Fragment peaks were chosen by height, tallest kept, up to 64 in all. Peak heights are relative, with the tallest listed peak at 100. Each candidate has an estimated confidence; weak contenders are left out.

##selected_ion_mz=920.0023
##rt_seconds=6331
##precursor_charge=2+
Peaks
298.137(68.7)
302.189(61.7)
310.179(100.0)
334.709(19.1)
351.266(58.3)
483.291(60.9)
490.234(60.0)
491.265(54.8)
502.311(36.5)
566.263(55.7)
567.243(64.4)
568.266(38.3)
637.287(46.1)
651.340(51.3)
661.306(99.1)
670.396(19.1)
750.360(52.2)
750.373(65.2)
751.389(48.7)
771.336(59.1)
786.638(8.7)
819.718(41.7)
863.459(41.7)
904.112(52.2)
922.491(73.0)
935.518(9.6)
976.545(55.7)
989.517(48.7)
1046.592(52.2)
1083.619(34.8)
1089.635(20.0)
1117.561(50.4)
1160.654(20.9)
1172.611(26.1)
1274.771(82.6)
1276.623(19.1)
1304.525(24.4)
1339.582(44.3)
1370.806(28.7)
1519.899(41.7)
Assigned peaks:
  490.234 y4+
  637.287 y5+ +F
  1160.654 y10+
  1370.806 y12+ +PL
  750.373 b7+
  863.459 b8+ +I
  976.545 b9+ +L
  1089.635 b10+ +I
  661.306 b6-H2O+
Potential peptides:
  [Gln->pyro-Glu]-QIEDPLAILILFDEAR (prob. 0.99)
Theoretical neutral mass: 1837.9826 Da
Cleavages seen: 8 of 15
Measured neutral mass: 1837.990 Da

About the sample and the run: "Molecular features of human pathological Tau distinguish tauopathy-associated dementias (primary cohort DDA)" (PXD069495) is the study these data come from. Sample: Homo sapiens. The sample: material: cerebral cortex; clinical group: chronic traumatic encephalopathy; extract: sarkosyl-insoluble fraction. Protease for the digest: trypsin. Spectrometer: timsTOF Pro.